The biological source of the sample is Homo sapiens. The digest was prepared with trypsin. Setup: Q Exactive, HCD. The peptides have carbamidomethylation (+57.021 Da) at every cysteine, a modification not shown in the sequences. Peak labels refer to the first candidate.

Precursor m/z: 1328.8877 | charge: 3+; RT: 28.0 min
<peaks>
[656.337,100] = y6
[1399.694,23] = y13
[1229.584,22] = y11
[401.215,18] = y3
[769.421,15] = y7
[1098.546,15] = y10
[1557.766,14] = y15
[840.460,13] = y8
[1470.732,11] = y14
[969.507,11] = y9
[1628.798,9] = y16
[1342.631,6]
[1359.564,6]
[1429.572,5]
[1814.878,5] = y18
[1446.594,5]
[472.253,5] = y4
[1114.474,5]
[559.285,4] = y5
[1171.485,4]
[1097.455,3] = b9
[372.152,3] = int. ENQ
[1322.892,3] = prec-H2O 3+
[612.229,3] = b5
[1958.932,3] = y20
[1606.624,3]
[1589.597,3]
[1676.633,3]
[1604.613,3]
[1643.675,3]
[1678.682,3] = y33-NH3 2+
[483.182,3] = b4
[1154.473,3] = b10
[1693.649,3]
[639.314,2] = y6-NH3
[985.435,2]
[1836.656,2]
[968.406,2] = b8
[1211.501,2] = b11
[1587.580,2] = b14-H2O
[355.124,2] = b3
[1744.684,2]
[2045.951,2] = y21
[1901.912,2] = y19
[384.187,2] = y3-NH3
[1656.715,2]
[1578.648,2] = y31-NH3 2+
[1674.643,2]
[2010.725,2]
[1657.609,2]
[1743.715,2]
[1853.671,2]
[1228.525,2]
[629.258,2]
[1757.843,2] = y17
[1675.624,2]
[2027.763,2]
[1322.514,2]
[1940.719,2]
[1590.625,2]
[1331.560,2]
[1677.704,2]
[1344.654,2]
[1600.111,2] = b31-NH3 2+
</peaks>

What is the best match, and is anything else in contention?
1. (-17.03)-QENQEAEREGGM(+15.99)SCSCSSGSGEASAGLMEEALPSAPER, good

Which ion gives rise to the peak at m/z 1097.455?
Peak at m/z 1097.455, assigned b9: the first 9 residues (QENQEAERE), charge 1+.